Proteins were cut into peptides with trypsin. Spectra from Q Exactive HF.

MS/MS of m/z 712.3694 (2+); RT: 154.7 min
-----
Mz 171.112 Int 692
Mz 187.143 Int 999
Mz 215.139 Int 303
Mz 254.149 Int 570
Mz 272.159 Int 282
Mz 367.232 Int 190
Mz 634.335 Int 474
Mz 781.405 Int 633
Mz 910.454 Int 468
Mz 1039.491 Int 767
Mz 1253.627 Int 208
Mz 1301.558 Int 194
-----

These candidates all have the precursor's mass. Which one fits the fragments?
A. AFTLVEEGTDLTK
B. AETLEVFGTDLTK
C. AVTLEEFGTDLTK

The answer is AVTLEEFGTDLTK, option C.

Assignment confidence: 0.99
Fragment annotation:
* 171.112 = b2
* 187.143 = internal TL-CO
* 215.139 = internal TL
* 254.149 = b3-H2O
* 272.159 = b3
* 367.232 = b4-H2O
* 634.335 = y6
* 781.405 = y7
* 910.454 = y8
* 1039.491 = y9
* 1253.627 = y11